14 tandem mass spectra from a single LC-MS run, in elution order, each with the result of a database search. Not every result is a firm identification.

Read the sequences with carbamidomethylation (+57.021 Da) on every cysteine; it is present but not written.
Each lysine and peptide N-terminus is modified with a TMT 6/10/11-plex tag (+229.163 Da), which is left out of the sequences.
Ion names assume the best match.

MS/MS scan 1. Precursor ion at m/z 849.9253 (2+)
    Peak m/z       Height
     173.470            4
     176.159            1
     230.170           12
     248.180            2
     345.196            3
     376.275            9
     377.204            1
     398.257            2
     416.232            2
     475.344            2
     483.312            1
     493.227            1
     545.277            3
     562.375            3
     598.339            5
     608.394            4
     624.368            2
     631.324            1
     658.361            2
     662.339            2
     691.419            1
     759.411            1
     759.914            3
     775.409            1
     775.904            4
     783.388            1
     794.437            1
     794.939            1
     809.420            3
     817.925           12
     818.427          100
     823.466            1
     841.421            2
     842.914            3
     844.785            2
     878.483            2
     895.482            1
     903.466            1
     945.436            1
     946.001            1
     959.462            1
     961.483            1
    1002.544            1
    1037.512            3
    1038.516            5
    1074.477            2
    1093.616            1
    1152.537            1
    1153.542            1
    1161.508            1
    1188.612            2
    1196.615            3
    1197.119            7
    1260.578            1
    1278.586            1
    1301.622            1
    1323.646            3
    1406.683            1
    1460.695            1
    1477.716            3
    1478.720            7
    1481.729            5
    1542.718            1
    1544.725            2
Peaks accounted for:
* 376.275 = y1 +K
* 475.344 = y2 +V
* 562.375 = y3 +S
* 691.419 = y4 +E
* 1037.512 = y7 +CGE
* 1152.537 = y8 +D
* 377.204 = b1 +M[+15.9949]
* 662.339 = b4 +GLD
* 483.312 = b3-64
* 598.339 = b4-64
* 817.925 = prec-64^2+
* 841.421 = prec-17^2+
* 230.170 = tag ion
* 1153.542 = y8 isotope
Rank 1: M[+15.9949]GLDCGEESVK [0.90]
PTMs: oxidation on M1; Backbone bonds with an ion: 7 of 10; Protein: Phosphoglycerate kinase (CTHT_0037370, G0S7X8); Precursor neutral mass: 1697.836 Da

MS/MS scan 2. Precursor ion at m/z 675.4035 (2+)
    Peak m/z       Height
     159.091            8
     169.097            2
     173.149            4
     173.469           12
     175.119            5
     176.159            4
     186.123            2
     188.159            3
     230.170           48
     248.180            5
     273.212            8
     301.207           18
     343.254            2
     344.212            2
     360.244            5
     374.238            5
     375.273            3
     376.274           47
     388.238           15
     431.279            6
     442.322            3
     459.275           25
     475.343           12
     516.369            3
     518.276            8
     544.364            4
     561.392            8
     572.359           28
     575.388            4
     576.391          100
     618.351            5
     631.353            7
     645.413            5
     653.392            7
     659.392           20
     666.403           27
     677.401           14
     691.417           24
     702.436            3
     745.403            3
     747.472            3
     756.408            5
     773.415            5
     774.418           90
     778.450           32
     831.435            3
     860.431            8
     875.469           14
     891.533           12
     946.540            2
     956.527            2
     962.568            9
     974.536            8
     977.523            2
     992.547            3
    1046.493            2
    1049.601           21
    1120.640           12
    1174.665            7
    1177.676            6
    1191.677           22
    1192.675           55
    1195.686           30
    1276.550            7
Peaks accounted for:
* 376.274 = y1 +K
* 475.343 = y2 +V
* 576.391 = y3 +T
* 691.417 = y4 +N[+0.9840]
* 778.450 = y5 +S
* 891.533 = y6 +L
* 962.568 = y7 +A
* 1049.601 = y8 +S
* 301.207 = b1 +A
* 388.238 = b2 +S
* 459.275 = b3 +A
* 572.359 = b4 +L
* 659.392 = b5 +S
* 774.418 = b6 +N[+0.9840]
* 875.469 = b7 +T
* 974.536 = b8 +V
* 756.408 = b6-18
* 956.527 = b8-18
* 273.212 = a1
* 360.244 = a2
* 431.279 = a3
* 544.364 = a4
* 946.540 = a8
* 666.403 = prec-18^2+
* 230.170 = tag ion
Rank 1: ASALSN[+0.9840]TVK [0.99]
PTMs: deamidation on N6; Backbone bonds with an ion: 8 of 8; Protein: Proliferating cell nuclear antigen (CTHT_0061010, G0SF70); Precursor neutral mass: 1348.792 Da

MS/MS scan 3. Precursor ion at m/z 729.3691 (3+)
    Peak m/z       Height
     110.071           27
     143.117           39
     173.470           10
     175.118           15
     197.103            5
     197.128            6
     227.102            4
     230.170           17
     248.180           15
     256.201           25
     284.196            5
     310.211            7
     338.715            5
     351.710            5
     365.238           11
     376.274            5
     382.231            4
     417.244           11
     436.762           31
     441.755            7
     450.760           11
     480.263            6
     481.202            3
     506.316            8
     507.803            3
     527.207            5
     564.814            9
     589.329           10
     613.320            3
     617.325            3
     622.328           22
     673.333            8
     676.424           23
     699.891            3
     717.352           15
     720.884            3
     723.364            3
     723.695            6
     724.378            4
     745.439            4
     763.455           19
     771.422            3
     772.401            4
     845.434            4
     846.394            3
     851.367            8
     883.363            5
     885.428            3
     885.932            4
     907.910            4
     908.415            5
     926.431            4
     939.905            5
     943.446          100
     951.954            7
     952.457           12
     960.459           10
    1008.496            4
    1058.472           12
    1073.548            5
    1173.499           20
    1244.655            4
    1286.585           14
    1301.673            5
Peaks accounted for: nothing assigned
Rank 1: unassigned
Precursor neutral mass: 2185.085 Da

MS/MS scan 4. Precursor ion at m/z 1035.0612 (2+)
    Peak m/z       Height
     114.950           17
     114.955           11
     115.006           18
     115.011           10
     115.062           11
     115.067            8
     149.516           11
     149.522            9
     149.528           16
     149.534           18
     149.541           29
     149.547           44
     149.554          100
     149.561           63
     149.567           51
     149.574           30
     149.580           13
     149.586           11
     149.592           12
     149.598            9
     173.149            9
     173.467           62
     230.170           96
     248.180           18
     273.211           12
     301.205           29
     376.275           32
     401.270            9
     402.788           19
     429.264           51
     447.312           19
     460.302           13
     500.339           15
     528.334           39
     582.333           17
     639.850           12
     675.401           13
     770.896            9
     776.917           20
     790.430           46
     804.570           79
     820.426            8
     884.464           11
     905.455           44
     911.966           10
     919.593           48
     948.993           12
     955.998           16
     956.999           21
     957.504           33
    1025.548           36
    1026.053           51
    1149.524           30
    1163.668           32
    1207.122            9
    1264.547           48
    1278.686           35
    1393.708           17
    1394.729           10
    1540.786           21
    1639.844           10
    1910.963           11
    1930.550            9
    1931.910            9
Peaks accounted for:
* 376.275 = y1 +K
* 447.312 = y2 +A
* 804.570 = y3 +K
* 919.593 = y4 +D
* 1163.668 = y6 +ED
* 582.333 = y6^2+
* 1278.686 = y7 +D
* 639.850 = y7^2+
* 1393.708 = y8 +D
* 1540.786 = y9 +F
* 770.896 = y9^2+
* 1639.844 = y10 +V
* 820.426 = y10^2+
* 884.464 = y11^2+ +Q
* 301.205 = b1 +A
* 429.264 = b2 +Q
* 528.334 = b3 +V
* 675.401 = b4 +F
* 790.430 = b5 +D
* 905.455 = b6 +D
* 1149.524 = b8 +ED
* 1264.547 = b9 +D
* 273.211 = a1
* 401.270 = a2
* 500.339 = a3
* 1025.548 = prec-18^2+
* 1026.053 = prec-17^2+
* 230.170 = tag ion
Rank 1: AQVFDDEDDKAK picked at isotope +1 [0.99]
PTMs: only the fixed ones; Backbone bonds with an ion: 10 of 11; Protein: Uncharacterized protein (CTHT_0060120, G0SEY3); Precursor neutral mass: 2068.108 Da (M+1 peak)

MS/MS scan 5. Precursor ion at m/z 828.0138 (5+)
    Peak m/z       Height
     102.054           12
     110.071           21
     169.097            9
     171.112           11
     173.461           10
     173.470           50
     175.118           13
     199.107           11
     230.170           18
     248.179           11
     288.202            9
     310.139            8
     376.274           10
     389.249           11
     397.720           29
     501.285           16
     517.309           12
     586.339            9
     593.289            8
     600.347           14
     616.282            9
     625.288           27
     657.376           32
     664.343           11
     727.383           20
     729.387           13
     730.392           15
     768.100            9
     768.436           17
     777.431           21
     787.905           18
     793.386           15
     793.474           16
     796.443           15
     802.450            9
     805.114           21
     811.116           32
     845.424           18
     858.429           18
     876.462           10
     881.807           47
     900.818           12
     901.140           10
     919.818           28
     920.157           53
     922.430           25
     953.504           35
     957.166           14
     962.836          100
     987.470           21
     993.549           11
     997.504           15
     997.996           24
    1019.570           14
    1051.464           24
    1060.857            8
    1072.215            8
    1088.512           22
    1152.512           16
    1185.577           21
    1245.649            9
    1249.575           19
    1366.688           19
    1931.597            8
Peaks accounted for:
* 175.118 = y1 +R
* 288.202 = y2 +L
* 389.249 = y3 +T
* 517.309 = y4 +Q
* 664.343 = y5 +M[+15.9949]
* 793.386 = y6 +E
* 922.430 = y7 +E
* 1051.464 = y8 +E
* 1152.512 = y9 +T
* 1249.575 = y10 +P
* 625.288 = y10^2+
* 586.339 = b4
* 657.376 = b5 +A
* 397.720 = b6^2+ +H
* 730.392 = b12^2+
* 787.905 = b13^2+ +D
* 845.424 = b14^2+ +D
* 777.431 = b18^3+
* 811.116 = b19^3+ +T
* 881.807 = b21^3+ +PD
* 900.818 = b22^3+ +G
* 919.818 = b23^3+ +G
* 962.836 = b24^3+ +E
* 600.347 = y5-64
* 729.387 = y6-64
* 858.429 = y7-64
* 987.470 = y8-64
* 1088.512 = y9-64
* 1185.577 = y10-64
* 593.289 = y10-64^2+
* 616.282 = y10-18^2+
* 171.112 = internal GL
* 199.107 = internal TP
* 102.054 = imm(E)
* 110.071 = imm(H)
* 230.170 = tag ion
* 920.157 = b23^3+ isotope
Rank 1: DAGLAHVPSRPEDDKLGITPDGGEPTEEEM[+15.9949]QTLR picked at isotope +1 [0.99]
PTMs: oxidation on M30; Backbone bonds with an ion: 21 of 33; Protein: Peptide transporter-like protein (CTHT_0062400, G0SE47); Precursor neutral mass: 4135.033 Da (M+1 peak)

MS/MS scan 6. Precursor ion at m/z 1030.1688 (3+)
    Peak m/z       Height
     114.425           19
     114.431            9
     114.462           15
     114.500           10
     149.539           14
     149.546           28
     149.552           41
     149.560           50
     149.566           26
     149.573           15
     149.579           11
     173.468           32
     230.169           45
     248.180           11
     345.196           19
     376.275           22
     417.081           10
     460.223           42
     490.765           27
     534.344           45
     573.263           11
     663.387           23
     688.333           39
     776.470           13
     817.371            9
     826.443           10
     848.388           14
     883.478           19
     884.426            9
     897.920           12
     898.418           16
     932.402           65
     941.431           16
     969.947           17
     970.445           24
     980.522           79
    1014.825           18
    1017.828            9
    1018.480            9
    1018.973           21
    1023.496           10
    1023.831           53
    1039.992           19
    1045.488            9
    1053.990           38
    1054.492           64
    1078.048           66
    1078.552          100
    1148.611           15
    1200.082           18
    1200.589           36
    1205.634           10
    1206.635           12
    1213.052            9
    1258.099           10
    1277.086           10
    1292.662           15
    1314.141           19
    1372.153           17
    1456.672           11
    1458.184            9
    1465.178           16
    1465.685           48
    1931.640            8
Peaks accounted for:
* 376.275 = y1 +K
* 534.344 = y3 +GT
* 663.387 = y4 +E
* 826.443 = y5 +Y
* 883.478 = y6 +G
* 980.522 = y7 +P
* 490.765 = y7^2+
* 1148.611 = y9 +PA
* 1205.634 = y10 +G
* 1292.662 = y11 +S
* 1078.048 = y19^2+
* 1200.082 = y21^2+ +ED
* 1314.141 = y23^2+ +ID
* 345.196 = b1 +D
* 460.223 = b2 +D
* 688.333 = b4 +ID
* 817.371 = b5 +E
* 932.402 = b6 +D
* 573.263 = b8^2+ +GR
* 848.388 = b13^2+
* 897.920 = b14^2+ +V
* 941.431 = b15^2+ +S
* 969.947 = b16^2+ +G
* 1018.480 = b17^2+ +P
* 1053.990 = b18^2+ +A
* 1277.086 = b22^2+
* 1045.488 = b18-17^2+
* 1023.496 = prec-18^3+
* 1023.831 = prec-17^3+
* 230.169 = tag ion
* 898.418 = b14^2+ isotope
* 970.445 = b16^2+ isotope
* 1018.973 = b17^2+ isotope
* 1054.492 = b18^2+ isotope
* 1078.552 = y19^2+ isotope
* 1200.589 = y21^2+ isotope
* 1206.635 = y10 isotope
Rank 1: DDIDEDGRFTNTSVSGPAPGYEGTK picked at isotope +2 [0.99]
PTMs: only the fixed ones; Backbone bonds with an ion: 17 of 24; Protein: Glycerol-3-phosphate O-acyltransferase-like protein (CTHT_0041240, G0SA73); Precursor neutral mass: 3087.485 Da (M+2 peak)

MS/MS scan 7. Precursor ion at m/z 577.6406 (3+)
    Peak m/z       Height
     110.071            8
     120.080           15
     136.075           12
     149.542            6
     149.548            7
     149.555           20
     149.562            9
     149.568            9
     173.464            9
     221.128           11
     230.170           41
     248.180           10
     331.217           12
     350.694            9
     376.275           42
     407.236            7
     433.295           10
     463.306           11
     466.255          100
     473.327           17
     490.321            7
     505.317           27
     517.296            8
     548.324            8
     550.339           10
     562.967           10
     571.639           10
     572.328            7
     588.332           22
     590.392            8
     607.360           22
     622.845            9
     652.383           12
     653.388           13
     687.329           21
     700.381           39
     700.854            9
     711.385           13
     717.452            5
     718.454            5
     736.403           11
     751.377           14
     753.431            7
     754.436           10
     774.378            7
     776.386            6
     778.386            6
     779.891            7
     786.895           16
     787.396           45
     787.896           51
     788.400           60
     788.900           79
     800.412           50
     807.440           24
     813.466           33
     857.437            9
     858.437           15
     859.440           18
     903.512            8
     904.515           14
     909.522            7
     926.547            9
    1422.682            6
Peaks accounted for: nothing assigned
Rank 1: not identified
Precursor neutral mass: 1729.900 Da

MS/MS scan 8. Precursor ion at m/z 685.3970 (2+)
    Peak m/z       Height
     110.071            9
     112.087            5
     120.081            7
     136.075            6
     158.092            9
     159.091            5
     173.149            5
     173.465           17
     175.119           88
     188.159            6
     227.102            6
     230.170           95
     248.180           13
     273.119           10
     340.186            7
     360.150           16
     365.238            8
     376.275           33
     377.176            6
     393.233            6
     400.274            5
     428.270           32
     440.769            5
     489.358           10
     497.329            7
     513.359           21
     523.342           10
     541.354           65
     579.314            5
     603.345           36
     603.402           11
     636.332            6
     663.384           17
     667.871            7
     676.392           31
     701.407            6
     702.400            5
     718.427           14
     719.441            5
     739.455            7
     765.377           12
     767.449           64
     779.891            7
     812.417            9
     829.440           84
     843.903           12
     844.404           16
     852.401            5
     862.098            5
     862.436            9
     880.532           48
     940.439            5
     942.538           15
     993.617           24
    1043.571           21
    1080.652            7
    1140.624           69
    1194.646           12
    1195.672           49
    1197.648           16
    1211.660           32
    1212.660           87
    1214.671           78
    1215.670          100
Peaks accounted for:
* 175.119 = y1 +R
* 377.176 = y3 +SD
* 603.345 = y5 +LL
* 829.440 = y7 +PE
* 1043.571 = y9 +TL
* 428.270 = b2 +PT
* 541.354 = b3 +L
* 767.449 = b5 +PE
* 880.532 = b6 +L
* 993.617 = b7 +L
* 1080.652 = b8 +S
* 1195.672 = b9 +D
* 158.092 = y1-17
* 273.119 = y2-17
* 360.150 = y3-17
* 812.417 = y7-17
* 523.342 = b3-18
* 400.274 = a2
* 513.359 = a3
* 739.455 = a5
* 676.392 = prec-18^2+
* 227.102 = internal PE
* 340.186 = internal LPE
* 112.087 = imm(R-17)
* 230.170 = tag ion
Rank 1: PTLPELLSDR [0.99]
PTMs: only the fixed ones; Backbone bonds with an ion: 8 of 9; Protein: L-type lectin-like domain-containing protein (CTHT_0024750, G0S5M0); Precursor neutral mass: 1368.779 Da

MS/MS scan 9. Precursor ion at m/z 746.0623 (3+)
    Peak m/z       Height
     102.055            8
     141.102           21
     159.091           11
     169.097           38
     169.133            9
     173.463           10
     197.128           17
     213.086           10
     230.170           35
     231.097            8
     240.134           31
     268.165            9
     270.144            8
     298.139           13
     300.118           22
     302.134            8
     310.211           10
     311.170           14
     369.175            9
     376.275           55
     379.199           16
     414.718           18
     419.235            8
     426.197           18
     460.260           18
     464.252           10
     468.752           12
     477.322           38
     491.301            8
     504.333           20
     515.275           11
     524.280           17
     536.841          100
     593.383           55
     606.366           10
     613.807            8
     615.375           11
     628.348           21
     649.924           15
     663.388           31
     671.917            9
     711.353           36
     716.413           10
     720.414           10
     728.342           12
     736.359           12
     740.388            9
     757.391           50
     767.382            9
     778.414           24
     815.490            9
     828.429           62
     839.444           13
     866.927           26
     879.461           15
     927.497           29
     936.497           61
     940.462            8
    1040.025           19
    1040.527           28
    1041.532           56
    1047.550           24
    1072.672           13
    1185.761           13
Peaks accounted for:
* 376.275 = y1 +K
* 504.333 = y2 +Q
* 716.413 = y4 +PD
* 460.260 = b2 +TE
* 720.414 = b4 +FI
* 711.353 = b9^2+
* 866.927 = b12^2+ +VPD
* 740.388 = prec-17^3+
* 102.055 = imm(E)
* 159.091 = imm(W)
* 230.170 = tag ion
Rank 1: TEFIHWIQDVPDQK and a sodium ion in place of a proton (+21.982 Da), position not fixed by the fragments [0.40]
Precursor neutral mass: 2235.165 Da

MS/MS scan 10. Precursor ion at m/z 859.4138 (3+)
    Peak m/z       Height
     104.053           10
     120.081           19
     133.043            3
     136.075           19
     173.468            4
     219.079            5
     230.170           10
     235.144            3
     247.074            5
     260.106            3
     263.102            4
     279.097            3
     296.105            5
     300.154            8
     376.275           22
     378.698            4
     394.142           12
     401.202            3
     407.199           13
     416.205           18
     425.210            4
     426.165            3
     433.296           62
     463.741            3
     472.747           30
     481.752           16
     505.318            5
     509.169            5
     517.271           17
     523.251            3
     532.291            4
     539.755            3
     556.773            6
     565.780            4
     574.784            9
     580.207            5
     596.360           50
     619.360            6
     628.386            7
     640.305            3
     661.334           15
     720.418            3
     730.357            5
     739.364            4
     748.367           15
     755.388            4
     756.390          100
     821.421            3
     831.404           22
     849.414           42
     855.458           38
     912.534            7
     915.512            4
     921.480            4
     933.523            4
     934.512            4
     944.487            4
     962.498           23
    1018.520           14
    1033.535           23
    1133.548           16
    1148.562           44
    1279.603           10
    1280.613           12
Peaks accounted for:
* 376.275 = y1 +K
* 433.296 = y2 +G
* 596.360 = y3 +Y
* 756.390 = y4 +C
* 378.698 = y4^2+
* 855.458 = y5 +V
* 1018.520 = y6 +Y
* 1133.548 = y7 +D
* 1280.613 = y8 +F
* 532.291 = b4
* 661.334 = b5 +E
* 748.367 = b6 +S
* 849.414 = b7 +T
* 962.498 = b8 +L
* 1033.535 = b9 +A
* 1148.562 = b10 +D
* 739.364 = y4-17
* 730.357 = b6-18
* 831.404 = b7-18
* 944.487 = b8-18
* 821.421 = a7
* 260.106 = internal VC
* 263.102 = internal FD
* 279.097 = internal DY
* 300.154 = internal LAD
* 401.202 = internal TLAD
* 426.165 = internal FDY
* 104.053 = imm(M)
* 120.081 = imm(F)
* 133.043 = imm(C(cam))
* 136.075 = imm(Y)
* 230.170 = tag ion
Rank 1: AGSSESTLADM[+15.9949]FDYVCYGK picked at isotope +1 [0.90]
PTMs: oxidation on M11; Backbone bonds with an ion: 15 of 18; Protein: DNA-directed RNA polymerases I, II, and III subunit RPABC3 (CTHT_0033930, G0S625); Precursor neutral mass: 2575.220 Da (M+1 peak)

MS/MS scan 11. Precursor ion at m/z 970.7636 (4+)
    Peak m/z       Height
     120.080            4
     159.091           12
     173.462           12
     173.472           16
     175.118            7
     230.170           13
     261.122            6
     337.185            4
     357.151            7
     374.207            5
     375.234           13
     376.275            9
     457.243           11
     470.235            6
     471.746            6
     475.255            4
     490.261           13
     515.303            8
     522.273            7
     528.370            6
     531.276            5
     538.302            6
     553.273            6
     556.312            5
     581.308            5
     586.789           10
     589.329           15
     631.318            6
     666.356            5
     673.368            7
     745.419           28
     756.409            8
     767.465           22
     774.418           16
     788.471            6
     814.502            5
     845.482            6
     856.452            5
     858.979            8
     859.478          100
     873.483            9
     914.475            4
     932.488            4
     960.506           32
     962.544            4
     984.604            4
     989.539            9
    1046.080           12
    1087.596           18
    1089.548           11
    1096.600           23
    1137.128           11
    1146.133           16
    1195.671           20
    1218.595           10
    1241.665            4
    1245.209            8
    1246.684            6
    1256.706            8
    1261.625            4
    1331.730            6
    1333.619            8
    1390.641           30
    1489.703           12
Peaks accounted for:
* 175.118 = y1 +R
* 375.234 = y3 +SL
* 490.261 = y4 +D
* 589.329 = y5 +V
* 745.419 = y7 +GV
* 873.483 = y8 +Q
* 1089.548 = y10 +ES
* 1218.595 = y11 +E
* 1333.619 = y12 +D
* 1390.641 = y13 +G
* 1489.703 = y14 +V
* 515.303 = b3 +VAD
* 673.368 = b5 +SA
* 774.418 = b6 +T
* 960.506 = b7 +W
* 1261.625 = b10 +TEA
* 859.478 = b12^2+ +VK
* 989.539 = b14^2+ +PY
* 1046.080 = b15^2+ +I
* 1096.600 = b16^2+ +T
* 1146.133 = b17^2+ +V
* 1195.671 = b18^2+ +V
* 1245.209 = b19^2+ +V
* 856.452 = y8-17
* 756.409 = b6-18
* 1087.596 = b16-18^2+
* 1137.128 = b17-18^2+
* 261.122 = internal PY
* 374.207 = internal PYI
* 475.255 = internal PYIT
* 528.370 = internal AVK
* 159.091 = imm(W)
* 230.170 = tag ion
Rank 1: VADSATWTEAVKPYITVVVGDEESQGVVDSLR picked at isotope +1 [0.99]
PTMs: only the fixed ones; Backbone bonds with an ion: 21 of 31; Protein: Elongation factor 3 (CTHT_0030910, G0S468); Precursor neutral mass: 3879.025 Da (M+1 peak)

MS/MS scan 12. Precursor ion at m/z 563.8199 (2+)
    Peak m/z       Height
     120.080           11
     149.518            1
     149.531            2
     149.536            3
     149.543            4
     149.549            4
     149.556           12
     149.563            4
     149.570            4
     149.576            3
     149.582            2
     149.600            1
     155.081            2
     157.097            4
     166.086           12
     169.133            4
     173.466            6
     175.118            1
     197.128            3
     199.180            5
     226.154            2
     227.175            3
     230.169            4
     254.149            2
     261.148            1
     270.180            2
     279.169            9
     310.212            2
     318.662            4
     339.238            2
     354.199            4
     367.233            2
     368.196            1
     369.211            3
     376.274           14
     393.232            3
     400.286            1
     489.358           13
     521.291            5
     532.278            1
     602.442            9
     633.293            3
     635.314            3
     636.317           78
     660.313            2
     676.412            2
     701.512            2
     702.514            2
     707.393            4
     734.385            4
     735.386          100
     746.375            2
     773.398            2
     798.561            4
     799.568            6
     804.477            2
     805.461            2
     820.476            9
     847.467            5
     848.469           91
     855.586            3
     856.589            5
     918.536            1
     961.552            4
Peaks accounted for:
* 166.086 = y1 +F
* 279.169 = y2 +I
* 393.232 = b1 +Y
* 521.291 = b2 +Q
* 636.317 = b3 +D
* 735.386 = b4 +V
* 848.469 = b5 +L
* 961.552 = b6 +I
* 707.393 = a4
* 820.476 = a5
* 199.180 = internal LI-28
* 227.175 = internal LI
* 120.080 = imm(F)
* 230.169 = tag ion
Rank 1: YQDVLIF [0.99]
PTMs: only the fixed ones; Backbone bonds with an ion: 6 of 6; Protein: Spermidine synthase-like protein (CTHT_0062570, G0SE62); Precursor neutral mass: 1125.625 Da

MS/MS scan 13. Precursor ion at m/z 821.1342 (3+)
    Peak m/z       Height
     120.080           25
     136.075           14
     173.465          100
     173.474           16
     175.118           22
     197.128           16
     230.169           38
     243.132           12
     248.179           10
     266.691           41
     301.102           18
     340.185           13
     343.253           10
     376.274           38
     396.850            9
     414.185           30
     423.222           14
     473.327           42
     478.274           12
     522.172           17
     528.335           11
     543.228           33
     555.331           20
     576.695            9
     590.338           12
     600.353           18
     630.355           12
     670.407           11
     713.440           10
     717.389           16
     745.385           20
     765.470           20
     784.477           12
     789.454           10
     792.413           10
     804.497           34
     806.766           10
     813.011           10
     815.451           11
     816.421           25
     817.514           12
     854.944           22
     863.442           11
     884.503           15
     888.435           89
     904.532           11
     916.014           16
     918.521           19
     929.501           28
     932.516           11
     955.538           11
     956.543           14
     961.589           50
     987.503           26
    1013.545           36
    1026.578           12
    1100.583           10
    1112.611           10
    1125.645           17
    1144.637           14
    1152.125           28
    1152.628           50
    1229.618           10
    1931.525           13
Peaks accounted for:
* 175.118 = y1 +R
* 266.691 = y2^2+ +K
* 590.338 = y7^2+
* 789.454 = y11^2+
* 528.335 = b3 +GIQ
* 670.407 = b5 +AA
* 884.503 = b7 +VD
* 955.538 = b8 +A
* 815.451 = prec-17^3+
* 136.075 = imm(Y)
* 230.169 = tag ion
Rank 1: GIQAAVDAVVEYLQQN[+0.9840]KR [0.15]; alternatively GIQAAVDAVVEYLQQ[+0.9840]NKR [0.10]; alternatively GIQAAVDAVVEYLQ[+0.9840]QNKR [0.10]; alternatively GIQAAVDAVVEYLQQNKR picked at isotope +1 [0.05]
Precursor neutral mass: 2460.381 Da

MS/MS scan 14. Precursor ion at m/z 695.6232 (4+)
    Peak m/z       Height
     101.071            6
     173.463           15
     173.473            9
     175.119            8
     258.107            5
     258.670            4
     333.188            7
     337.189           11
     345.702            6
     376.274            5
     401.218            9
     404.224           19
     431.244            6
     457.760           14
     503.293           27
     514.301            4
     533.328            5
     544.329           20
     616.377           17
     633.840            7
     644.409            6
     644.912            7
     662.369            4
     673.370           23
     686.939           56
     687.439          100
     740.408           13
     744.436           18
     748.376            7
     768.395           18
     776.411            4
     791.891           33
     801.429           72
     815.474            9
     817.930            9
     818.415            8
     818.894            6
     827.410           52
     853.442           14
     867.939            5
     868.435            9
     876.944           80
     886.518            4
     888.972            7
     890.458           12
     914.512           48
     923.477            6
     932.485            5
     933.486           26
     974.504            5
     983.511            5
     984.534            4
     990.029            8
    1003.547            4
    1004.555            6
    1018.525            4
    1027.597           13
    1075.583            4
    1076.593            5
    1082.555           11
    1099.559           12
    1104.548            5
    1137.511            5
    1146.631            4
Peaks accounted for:
* 175.119 = y1 +R
* 333.188 = y3 +AS
* 404.224 = y4 +A
* 503.293 = y5 +V
* 616.377 = y6 +L
* 744.436 = y7 +Q
* 815.474 = y8 +A
* 1003.547 = y10 +ST
* 748.376 = y15^2+
* 791.891 = y16^2+ +S
* 827.410 = y17^2+ +A
* 876.944 = y18^2+ +V
* 933.486 = y19^2+ +I
* 990.029 = y20^2+ +L
* 431.244 = b2 +NS
* 544.329 = b3 +L
* 673.370 = b4 +E
* 801.429 = b5 +Q
* 914.512 = b6 +L
* 1027.597 = b7 +I
* 818.894 = y17-17^2+
* 867.939 = y18-18^2+
* 868.435 = y18-17^2+
* 886.518 = a6
* 258.107 = internal EQ
* 101.071 = imm(Q)
Rank 1: NSLEQLIVASNDVAASTAQLVAASR with a sodium ion in place of a proton (+21.982 Da) (unlocalised) [0.90]
Protein: Uncharacterized protein (CTHT_0011900, G0S106); Precursor neutral mass: 2778.464 Da

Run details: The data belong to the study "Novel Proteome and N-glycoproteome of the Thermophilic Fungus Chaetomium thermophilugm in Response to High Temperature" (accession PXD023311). Organism(s): Thermochaetoides thermophila. The digestion used trypsin. How were the spectra acquired? On Q Exactive Plus, using HCD.